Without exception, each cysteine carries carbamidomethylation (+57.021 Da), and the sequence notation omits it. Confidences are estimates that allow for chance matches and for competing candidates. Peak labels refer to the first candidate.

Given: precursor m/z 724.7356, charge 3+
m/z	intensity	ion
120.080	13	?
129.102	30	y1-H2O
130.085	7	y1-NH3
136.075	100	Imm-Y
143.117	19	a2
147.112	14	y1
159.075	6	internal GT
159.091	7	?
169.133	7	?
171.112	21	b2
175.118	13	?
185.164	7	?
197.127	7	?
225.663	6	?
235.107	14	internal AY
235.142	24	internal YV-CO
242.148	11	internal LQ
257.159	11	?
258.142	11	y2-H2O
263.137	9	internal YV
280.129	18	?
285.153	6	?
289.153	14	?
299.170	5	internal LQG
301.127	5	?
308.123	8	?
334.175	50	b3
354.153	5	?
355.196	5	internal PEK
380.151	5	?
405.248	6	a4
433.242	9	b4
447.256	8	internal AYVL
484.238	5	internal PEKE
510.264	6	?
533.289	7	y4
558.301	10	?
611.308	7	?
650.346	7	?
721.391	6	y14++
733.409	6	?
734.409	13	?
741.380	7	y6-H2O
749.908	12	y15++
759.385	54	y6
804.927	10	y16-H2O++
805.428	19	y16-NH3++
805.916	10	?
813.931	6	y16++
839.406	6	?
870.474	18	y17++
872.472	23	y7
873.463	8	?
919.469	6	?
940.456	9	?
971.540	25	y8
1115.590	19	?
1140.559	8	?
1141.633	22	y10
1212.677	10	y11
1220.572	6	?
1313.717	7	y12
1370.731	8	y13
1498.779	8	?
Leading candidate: VAYVLQGAGTAGIVLPEKEEK - very high
PTMs: none; Chemical formula: C98H162N24O31; Calculated monoisotopic mass: 2171.1838 Da; Precursor mass error: +0.5 ppm; Explained intensity: 69%; Cleavages seen: 15 of 20; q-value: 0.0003; Observed mass: 2171.185 Da; Residues whose order the peaks leave open: V1-A2, G12-I13, P16-E17, K18-E20

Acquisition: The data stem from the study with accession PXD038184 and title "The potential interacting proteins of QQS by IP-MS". Sample from Arabidopsis thaliana. Sample conditions: material: anthers; time: flower stage 12-15; extract: immunoprecipitate. The digesting enzyme was trypsin. Spectra were recorded on LTQ using HCD fragmentation.